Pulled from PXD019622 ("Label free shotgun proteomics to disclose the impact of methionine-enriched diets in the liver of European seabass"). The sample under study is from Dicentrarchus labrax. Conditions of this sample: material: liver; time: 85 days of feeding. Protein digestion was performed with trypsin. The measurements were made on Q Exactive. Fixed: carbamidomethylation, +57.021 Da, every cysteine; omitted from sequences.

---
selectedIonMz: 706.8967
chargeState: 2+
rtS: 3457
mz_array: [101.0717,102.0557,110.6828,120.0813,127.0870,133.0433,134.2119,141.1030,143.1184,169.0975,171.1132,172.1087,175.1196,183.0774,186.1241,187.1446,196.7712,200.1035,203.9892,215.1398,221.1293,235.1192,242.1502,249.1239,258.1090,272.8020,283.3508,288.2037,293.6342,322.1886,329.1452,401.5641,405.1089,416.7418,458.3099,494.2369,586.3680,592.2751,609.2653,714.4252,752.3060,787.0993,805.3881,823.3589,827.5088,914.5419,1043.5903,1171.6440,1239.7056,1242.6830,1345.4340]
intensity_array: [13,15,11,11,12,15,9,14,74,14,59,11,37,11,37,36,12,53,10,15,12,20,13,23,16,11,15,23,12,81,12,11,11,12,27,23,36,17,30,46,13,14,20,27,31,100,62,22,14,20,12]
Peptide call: AVAQESLQQAVIR
Conf.: 99%
Chemical formula: C60H105N19O20; Calculated mass: 1411.7783 Da; Precursor error: +0.4 ppm; Intensity explained: 53%; Bonds covered: 10 of 12; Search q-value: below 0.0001; Protein's organism: Dicentrarchus labrax
Annotation:
* 175.1196 = y1
* 288.2037 = y2
* 458.3099 = y4
* 586.3680 = y5
* 714.4252 = y6
* 827.5088 = y7
* 914.5419 = y8
* 1043.5903 = y9
* 1171.6440 = y10
* 1242.6830 = y11
* 171.1132 = b2
* 242.1502 = b3
* 143.1184 = a2
* 172.1087 = int(AQ-28)
* 200.1035 = int(AQ)
* 258.1090 = int(QE)
* 329.1452 = int(AQE)
* 101.0717 = immonium Q
* 102.0557 = immonium E